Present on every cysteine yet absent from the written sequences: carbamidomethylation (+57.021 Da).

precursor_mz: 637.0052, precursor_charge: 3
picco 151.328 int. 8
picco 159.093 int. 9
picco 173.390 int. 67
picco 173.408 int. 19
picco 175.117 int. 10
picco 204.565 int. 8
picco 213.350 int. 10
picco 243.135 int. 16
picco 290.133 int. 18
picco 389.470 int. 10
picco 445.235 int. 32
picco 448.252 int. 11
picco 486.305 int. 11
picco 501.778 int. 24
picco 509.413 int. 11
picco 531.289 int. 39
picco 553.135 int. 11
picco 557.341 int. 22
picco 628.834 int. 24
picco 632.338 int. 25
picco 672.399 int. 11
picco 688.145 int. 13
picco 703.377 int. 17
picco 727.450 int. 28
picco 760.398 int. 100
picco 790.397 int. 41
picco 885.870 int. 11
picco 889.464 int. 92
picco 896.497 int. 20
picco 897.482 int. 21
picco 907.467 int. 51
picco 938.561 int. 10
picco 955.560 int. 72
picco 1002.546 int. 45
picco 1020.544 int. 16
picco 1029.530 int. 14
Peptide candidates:
1. M(+15.99)REIPFVLFGATGDLAR [99%]
Mods: oxidation on M1; Chemical formula: C86H137N23O24S; Calculated mass: 1907.9928 Da; Error: +0.5 ppm; Explained intensity: 53%; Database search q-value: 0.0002; Protein match: Glucose-6-phosphate 1-dehydrogenase (zwf1, A0A0D8FXE6); Protein positions: 1-17; Observed mass: 1907.994 Da; Order not shown by the fragments: M1-F6, G13-A16
Peak labels:
picco 151.328 int. 8 [none]
picco 159.093 int. 9 [none]
picco 173.390 int. 67 [none]
picco 173.408 int. 19 [none]
picco 175.117 int. 10 [y1]
picco 204.565 int. 8 [none]
picco 213.350 int. 10 [none]
picco 243.135 int. 16 [int EI]
picco 290.133 int. 18 [none]
picco 389.470 int. 10 [none]
picco 445.235 int. 32 [b7²⁺]
picco 448.252 int. 11 [none]
picco 486.305 int. 11 [none]
picco 501.778 int. 24 [b8²⁺]
picco 509.413 int. 11 [none]
picco 531.289 int. 39 [y5]
picco 553.135 int. 11 [none]
picco 557.341 int. 22 [none]
picco 628.834 int. 24 [none]
picco 632.338 int. 25 [y6]
picco 672.399 int. 11 [none]
picco 688.145 int. 13 [none]
picco 703.377 int. 17 [y7]
picco 727.450 int. 28 [none]
picco 760.398 int. 100 [y8]
picco 790.397 int. 41 [b6]
picco 885.870 int. 11 [none]
picco 889.464 int. 92 [b7]
picco 896.497 int. 20 [none]
picco 897.482 int. 21 [none]
picco 907.467 int. 51 [y9]
picco 938.561 int. 10 [none]
picco 955.560 int. 72 [none]
picco 1002.546 int. 45 [b8]
picco 1020.544 int. 16 [y10]
picco 1029.530 int. 14 [none]

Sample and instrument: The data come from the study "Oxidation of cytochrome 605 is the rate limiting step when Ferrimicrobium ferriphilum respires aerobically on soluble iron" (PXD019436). The sample analysed here came from Ferrimicrobium acidiphilum DSM 19497. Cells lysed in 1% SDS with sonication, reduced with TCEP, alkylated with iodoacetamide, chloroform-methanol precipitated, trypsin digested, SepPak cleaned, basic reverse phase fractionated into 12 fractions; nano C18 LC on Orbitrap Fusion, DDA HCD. The sample: run type: fraction series; strain: DSM 19497; material: cells; fraction: basic reverse phase fraction 03. The peptides come from proteins digested with trypsin. The spectra come from Orbitrap Fusion, and fragmentation was by HCD.